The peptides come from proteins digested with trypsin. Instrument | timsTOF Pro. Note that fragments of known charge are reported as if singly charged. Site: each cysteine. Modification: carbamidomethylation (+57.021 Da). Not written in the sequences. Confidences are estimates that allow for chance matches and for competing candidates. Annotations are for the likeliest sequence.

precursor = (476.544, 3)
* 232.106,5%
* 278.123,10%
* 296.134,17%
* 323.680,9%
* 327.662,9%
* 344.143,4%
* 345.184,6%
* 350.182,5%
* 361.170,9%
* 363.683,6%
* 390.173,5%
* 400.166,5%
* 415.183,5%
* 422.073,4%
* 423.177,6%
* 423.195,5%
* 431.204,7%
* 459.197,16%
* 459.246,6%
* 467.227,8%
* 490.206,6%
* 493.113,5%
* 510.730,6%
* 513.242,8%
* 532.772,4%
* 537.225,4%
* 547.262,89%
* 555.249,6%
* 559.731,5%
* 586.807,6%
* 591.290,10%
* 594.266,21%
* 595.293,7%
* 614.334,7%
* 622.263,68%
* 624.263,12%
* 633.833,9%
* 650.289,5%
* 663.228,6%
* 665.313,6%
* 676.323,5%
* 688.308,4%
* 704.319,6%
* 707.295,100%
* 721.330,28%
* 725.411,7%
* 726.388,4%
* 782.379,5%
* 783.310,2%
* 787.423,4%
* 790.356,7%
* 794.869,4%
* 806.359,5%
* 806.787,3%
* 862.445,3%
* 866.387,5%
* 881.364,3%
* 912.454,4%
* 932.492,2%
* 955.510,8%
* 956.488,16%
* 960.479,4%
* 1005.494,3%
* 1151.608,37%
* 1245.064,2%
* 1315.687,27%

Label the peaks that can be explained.
278.12 (b3-H2O+), 296.13 (b3+), 361.17 (b6++), 431.20 (a4+), 459.20 (b4+), 547.26 (y4+), 594.27 (a5+), 622.26 (b5+), 707.30 (y5+), 721.33 (b6+), 806.36 (y6+), 881.36 (b7+)

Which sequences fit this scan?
{"SHAYYVCAWDR": 0.99}